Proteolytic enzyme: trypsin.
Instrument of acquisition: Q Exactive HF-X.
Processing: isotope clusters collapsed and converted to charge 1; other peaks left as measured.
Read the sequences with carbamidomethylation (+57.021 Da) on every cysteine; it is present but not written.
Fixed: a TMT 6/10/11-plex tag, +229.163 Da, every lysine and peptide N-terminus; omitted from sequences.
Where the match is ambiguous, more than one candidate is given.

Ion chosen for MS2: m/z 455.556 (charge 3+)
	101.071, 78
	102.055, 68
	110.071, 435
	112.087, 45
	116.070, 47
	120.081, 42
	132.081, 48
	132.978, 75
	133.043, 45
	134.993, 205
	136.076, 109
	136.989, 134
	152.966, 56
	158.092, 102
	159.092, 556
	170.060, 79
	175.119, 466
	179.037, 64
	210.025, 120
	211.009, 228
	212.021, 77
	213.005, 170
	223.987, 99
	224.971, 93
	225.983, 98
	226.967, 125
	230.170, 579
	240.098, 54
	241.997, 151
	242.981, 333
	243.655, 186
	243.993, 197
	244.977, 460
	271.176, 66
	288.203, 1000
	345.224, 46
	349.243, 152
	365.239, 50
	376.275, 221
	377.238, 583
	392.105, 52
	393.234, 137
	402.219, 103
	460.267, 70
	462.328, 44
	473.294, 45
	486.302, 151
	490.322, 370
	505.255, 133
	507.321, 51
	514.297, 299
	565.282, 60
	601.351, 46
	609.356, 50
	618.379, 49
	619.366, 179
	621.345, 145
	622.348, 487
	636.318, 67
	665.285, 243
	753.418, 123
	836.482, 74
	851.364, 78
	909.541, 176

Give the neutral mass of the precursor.
Computed: 1363.646 Da. Method: (m/z − 1.00728) × 3.

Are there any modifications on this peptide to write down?
Nope.

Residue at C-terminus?
R = arginine.

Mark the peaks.
175.119 → y1 +R
345.224 → y3 +AV
505.255 → y4 +C
665.285 → y5 +C
851.364 → y6 +W
377.238 → b1 +F
514.297 → b2 +H
158.092 → y1-NH3
349.243 → a1
486.302 → a2
392.105 → CCA internal
110.071 → imm. H
112.087 → imm. R-NH3
120.081 → imm. F
133.043 → imm. C(cam)
159.092 → imm. W
230.170 → whole tag

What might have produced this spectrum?
  FHWCCAVR (very high)